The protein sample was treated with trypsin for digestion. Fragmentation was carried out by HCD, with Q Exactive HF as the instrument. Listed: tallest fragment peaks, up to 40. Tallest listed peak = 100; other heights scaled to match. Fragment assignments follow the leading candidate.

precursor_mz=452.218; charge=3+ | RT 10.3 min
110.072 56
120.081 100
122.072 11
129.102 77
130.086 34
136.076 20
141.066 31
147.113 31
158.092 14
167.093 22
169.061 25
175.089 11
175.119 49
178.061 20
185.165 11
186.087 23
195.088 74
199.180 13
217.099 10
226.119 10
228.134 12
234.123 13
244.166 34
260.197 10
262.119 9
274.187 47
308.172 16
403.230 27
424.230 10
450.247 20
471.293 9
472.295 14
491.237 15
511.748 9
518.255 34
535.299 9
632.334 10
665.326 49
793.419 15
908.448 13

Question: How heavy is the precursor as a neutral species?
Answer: 1353.632 Da, where the mass equals 3 times (m/z − 1.00728).

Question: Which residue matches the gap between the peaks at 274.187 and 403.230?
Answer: Gap of 129.043 observed, consistent with residue mass 129.043 for glutamate (E).

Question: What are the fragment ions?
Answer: imm. F (120.081) | y5 (665.326) | y1 (175.119) | y2 (274.187) | y4 (518.255) | y3 (403.230) | b2-NH3 (169.061) | b2 (186.087) | y6 (793.419) | a2 (158.092) | y7 (908.448) | y8^2+ (511.748)

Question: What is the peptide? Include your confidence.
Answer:
1) ANFNDKFDEVR | 99%